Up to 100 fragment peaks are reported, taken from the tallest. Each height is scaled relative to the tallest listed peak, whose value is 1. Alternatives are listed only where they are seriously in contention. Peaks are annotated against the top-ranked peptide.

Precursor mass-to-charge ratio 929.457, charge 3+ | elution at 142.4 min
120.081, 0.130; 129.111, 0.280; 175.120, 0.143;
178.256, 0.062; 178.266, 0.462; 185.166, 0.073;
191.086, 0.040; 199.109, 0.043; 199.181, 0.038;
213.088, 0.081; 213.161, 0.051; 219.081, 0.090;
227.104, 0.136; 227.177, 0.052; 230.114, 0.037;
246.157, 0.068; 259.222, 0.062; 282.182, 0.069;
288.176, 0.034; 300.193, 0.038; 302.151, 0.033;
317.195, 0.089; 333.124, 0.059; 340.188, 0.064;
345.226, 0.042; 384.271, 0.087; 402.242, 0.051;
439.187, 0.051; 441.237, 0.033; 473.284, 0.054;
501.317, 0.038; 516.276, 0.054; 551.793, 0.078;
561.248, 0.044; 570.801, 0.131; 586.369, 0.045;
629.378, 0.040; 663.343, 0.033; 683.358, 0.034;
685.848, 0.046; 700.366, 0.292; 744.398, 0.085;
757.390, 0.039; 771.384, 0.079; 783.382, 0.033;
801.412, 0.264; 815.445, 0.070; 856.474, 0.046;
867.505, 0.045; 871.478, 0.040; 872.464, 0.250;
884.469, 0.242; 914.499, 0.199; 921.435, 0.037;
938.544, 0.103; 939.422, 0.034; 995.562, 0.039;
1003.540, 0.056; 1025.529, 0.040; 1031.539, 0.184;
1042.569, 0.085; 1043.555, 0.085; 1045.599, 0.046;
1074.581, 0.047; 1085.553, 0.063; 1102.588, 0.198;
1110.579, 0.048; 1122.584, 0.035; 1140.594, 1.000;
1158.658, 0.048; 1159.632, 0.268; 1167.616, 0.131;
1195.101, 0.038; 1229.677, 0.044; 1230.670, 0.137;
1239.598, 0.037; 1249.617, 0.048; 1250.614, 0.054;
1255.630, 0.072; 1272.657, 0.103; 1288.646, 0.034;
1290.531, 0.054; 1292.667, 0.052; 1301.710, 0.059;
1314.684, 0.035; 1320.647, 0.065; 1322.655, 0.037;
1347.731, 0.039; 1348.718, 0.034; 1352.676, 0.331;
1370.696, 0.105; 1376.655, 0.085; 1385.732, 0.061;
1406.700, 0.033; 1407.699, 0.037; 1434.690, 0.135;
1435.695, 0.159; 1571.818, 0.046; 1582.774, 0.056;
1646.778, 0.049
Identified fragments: 175.120 -> y1 +R; 246.157 -> y2 +A; 345.226 -> y3 +V; 700.366 -> y6 +PEE; 801.412 -> y7 +T; 914.499 -> y8 +I; 1140.594 -> y10 +PE; 570.801 -> y10(2+); 1255.630 -> y11 +D; 1352.676 -> y12 +P; 219.081 -> b2 +SM; 561.248 -> b5 +ADR; 771.384 -> b7 +PI; 884.469 -> b8 +I; 1031.539 -> b9 +F; 516.276 -> b9(2+); 551.793 -> b10(2+) +A; 1249.617 -> b11 +M(+15.99); 1320.647 -> b12 +A; 1434.690 -> b13 +N; 1646.778 -> b15 +PD; 1025.529 -> y9-18; 1122.584 -> y10-18; 1085.553 -> b10-17; 1370.696 -> b13-64; 1582.774 -> b15-64; 191.086 -> a2; 856.474 -> a8; 1003.540 -> a9; 1406.700 -> a13; 199.109 -> TP internal; 199.181 -> II-28 internal; 213.088 -> PD internal; 227.104 -> PE internal; 227.177 -> II internal; 333.124 -> M(+15.99)AN internal; 340.188 -> PEI internal; 439.187 -> PDPE internal; 441.237 -> PEIT internal; 120.081 -> imm. F; 1250.614 -> b11 13C; 1407.699 -> a13 13C; 1435.695 -> b13 13C
Putative peptide: SMADRPIIFAM(+15.99)ANPDPEITPEEVAR
Confidence: 99%
Modifications: oxidation on M11
Calculated monoisotopic mass: 2785.3415 Da
Explained intensity: 54%
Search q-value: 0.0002
Species: Rhizobium etli

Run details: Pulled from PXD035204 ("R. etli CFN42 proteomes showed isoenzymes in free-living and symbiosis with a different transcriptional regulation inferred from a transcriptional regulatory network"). The biological source of the sample is Rhizobium etli CFN 42. Proteolysis was carried out with trypsin. Spectra were recorded on LTQ using HCD fragmentation.